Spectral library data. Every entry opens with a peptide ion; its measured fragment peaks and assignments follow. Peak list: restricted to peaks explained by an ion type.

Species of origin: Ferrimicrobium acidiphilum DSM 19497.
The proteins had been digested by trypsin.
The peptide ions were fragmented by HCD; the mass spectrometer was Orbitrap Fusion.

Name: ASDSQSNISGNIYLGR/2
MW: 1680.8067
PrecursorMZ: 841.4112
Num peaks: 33
232.141 19 y2
256.091 4 b3-H2O
274.104 4 b3
343.124 3 b4-H2O
345.225 14 y3
361.137 6 b4
471.182 4 b5-H2O
489.197 8 b5
508.290 27 y4
558.215 3 b6-H2O
576.229 3 b6
621.375 6 y5
652.344 3 y12-H2O++
652.849 4 y12-H2O++ M+1
673.250 4 b7-NH3
690.269 5 b7
735.410 4 y6
786.339 7 b8-NH3
792.439 25 y7
803.357 15 b8
832.418 7 precursor-H2O++
832.916 11 precursor-H2O++ M+1
872.371 3 b9-H2O
873.365 4 b9-NH3
879.471 100 y8
992.556 24 y9
1106.600 27 y10
1174.550 6 b12
1176.593 4 y11-NH3
1193.630 44 y11
1304.673 4 y12-NH3
1321.683 7 y12
1322.684 7 y12 M+1
Reliability: confident

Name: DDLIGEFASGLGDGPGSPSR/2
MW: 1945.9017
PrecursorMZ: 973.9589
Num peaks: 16
344.146 69 b3
359.204 47 y3
457.229 19 b4
643.298 30 b6
657.332 68 y7
772.362 24 y8
790.372 15 b7
802.386 15 y17++
829.381 78 y9
942.462 15 y10
964.965 20 precursor-H2O++
999.490 68 y11
1086.524 89 y12
1157.554 74 y13
1304.626 61 y14
1490.688 100 y16
Reliability: confident